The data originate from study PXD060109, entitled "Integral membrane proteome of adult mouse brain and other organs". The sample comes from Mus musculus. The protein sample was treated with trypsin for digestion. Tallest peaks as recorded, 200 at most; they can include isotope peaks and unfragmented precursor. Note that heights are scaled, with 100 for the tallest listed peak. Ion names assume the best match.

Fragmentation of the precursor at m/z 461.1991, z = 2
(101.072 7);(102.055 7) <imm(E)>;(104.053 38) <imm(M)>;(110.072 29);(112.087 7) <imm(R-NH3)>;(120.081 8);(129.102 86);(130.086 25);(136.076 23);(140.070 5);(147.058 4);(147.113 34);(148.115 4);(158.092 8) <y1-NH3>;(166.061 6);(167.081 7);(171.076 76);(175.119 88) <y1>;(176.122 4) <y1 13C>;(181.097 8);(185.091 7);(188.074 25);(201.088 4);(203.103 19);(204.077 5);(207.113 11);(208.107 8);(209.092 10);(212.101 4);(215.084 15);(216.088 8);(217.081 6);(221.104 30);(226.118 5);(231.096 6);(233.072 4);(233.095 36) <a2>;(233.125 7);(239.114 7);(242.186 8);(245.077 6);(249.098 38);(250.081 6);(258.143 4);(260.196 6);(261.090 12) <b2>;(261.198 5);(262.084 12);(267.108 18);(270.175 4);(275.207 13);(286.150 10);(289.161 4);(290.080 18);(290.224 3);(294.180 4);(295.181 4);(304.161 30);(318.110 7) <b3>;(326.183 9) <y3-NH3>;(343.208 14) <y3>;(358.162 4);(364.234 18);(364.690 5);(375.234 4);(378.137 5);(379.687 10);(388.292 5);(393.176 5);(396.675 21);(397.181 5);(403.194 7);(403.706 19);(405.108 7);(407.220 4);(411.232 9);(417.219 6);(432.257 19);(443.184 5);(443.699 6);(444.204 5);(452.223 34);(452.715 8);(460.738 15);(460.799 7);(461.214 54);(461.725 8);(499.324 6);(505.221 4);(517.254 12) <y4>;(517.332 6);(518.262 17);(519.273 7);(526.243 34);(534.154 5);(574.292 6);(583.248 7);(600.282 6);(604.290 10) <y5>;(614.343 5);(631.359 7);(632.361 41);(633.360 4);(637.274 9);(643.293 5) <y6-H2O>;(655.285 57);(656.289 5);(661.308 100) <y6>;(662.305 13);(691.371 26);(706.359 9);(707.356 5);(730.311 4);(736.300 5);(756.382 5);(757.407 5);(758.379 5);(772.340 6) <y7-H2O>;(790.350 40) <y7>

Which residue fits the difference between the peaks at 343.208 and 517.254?
It works out to 174.046, which fits cysteine (C) with propionamide (residue mass 174.046).

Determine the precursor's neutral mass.
920.384 Da, from (m/z − 1.00728) × 2.

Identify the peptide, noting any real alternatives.
MEGSC[+71.0371]PAR
Reliability: 0.90

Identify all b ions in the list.
b2 and b3.